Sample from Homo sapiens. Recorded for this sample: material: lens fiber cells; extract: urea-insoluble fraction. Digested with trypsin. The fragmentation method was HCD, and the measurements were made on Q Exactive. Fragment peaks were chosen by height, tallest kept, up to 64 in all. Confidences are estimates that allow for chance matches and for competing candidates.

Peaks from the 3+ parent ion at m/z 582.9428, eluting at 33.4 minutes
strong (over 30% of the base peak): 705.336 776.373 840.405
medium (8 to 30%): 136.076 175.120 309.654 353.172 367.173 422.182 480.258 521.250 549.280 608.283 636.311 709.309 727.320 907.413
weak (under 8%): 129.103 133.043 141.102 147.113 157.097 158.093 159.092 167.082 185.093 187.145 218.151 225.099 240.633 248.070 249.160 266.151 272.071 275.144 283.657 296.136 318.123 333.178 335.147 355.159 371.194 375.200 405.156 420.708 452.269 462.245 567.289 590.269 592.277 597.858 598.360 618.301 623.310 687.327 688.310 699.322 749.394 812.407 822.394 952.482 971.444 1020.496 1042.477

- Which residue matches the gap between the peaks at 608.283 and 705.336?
  It works out to 97.053, which fits proline (P) (residue mass 97.053).

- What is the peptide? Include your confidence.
  - HSAALSC[+57.0215]LMAPSVSC[+57.0215]R, 0.99

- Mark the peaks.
  175.120  y1
335.147  y2
422.182  y3
521.250  y4
608.283  y5
705.336  y6
353.172  y6^2
776.373  y7
907.413  y8
1020.496  y9
225.099  b2
296.136  b3
367.173  b4
480.258  b5
240.633  b5^2
567.289  b6
727.320  b7
840.405  b8
420.708  b8^2
971.444  b9
1042.477  b10
158.093  y1-NH3
318.123  y2-NH3
405.156  y3-NH3
590.269  y5-H2O
687.327  y6-H2O
688.310  y6-NH3
462.245  b5-H2O
549.280  b6-H2O
275.144  b6-H2O^2
709.309  b7-H2O
355.159  b7-H2O^2
822.394  b8-H2O
699.322  a7
812.407  a8
157.097  int. PS-CO
167.082  int. PS-H2O
185.093  int. PS
248.070  int. SC[+57.0215]
371.194  int. PSVS
133.043  imm(C(cam))

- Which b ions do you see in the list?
  b2, b3, b4, b5, b6, b7, b8, b9 and b10.

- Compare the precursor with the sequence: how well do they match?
  The m/z should be 582.9410 in theory, so the error is +3.1 ppm.